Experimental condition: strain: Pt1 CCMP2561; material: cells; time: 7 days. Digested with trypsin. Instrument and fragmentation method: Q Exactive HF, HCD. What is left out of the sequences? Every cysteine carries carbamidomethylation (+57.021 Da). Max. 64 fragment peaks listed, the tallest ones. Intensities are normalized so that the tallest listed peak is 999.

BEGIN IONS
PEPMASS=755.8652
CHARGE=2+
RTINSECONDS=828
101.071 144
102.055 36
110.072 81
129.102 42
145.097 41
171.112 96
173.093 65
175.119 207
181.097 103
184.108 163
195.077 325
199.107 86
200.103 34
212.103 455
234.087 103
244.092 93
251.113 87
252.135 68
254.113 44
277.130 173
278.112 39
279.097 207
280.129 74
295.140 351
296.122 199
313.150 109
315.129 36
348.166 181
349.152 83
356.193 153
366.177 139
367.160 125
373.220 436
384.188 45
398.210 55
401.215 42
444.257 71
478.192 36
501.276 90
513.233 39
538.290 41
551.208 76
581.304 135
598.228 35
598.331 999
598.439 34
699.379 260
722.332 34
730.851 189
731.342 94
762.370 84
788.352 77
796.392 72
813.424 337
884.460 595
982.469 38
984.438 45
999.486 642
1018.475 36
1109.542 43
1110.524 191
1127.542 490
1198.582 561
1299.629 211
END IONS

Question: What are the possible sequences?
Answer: NPTAQDANTPGAPTR (confidence 99%)

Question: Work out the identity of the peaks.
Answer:
101.071	immonium Q
145.097	internal TA-CO
171.112	internal PT-CO
173.093	internal TA
175.119	y1
181.097	internal PT-H2O
184.108	a2
195.077	b2-NH3
199.107	internal PT
200.103	internal AQ
212.103	b2
244.092	internal QD
295.140	b3-H2O
296.122	b3-NH3
313.150	b3
315.129	internal AQD
356.193	y3-NH3
366.177	b4-H2O
367.160	b4-NH3
373.220	y3
384.188	b4
398.210	y8-H2O++
444.257	y4
501.276	y5
513.233	internal PTAQD
581.304	y6-NH3
598.331	y6
699.379	y7
796.392	y8-NH3
813.424	y8
884.460	y9
999.486	y10
1109.542	y11-H2O
1110.524	y11-NH3
1127.542	y11
1198.582	y12
1299.629	y13

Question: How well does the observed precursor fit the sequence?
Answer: Calculated m/z: 755.8659; error: -0.9 ppm.

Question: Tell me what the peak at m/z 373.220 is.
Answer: You are looking at y3 at m/z 373.220, which corresponds to the last 3 residues (PTR), charge 1+.

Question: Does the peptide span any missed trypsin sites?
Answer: There are none.

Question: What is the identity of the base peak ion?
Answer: Identity of m/z 598.331: y6 - the last 6 residues (PGAPTR), charge 1+.